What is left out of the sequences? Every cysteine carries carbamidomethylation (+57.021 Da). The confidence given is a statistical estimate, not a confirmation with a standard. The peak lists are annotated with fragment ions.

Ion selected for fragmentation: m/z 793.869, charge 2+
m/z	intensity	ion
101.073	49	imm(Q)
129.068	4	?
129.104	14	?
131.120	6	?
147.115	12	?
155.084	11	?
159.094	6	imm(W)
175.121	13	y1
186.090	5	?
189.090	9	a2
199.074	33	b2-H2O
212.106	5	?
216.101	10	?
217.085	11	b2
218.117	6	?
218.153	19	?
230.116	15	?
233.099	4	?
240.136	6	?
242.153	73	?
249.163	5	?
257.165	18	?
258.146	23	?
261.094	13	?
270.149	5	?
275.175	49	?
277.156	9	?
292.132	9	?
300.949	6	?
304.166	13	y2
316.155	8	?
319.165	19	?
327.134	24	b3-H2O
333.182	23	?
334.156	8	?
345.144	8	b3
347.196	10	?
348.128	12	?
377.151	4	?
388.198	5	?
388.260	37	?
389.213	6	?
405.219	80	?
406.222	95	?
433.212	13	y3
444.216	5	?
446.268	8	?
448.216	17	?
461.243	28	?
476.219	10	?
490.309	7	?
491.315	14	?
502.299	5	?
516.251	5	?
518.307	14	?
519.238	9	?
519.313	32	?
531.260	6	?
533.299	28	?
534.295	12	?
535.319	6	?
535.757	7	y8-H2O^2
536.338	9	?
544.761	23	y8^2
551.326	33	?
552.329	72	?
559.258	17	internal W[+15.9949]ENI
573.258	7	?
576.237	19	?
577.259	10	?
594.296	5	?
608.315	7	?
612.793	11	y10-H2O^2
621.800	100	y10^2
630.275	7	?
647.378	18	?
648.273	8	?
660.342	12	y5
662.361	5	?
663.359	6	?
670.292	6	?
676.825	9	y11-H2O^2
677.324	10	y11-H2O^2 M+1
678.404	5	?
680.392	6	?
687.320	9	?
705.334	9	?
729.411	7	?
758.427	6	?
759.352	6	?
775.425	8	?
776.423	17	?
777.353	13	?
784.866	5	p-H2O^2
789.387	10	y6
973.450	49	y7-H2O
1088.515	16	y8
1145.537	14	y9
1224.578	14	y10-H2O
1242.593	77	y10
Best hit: DTQPGPW[+15.9949]ENIEER (favoured)
Observed mass: 1585.723 Da

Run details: Recorded for this sample: material: bacterial cells; medium: meat simulation medium; time: exponential growth phase. For digestion, trypsin was used. Spectra from Q Exactive HF-X, fragmentation method HCD.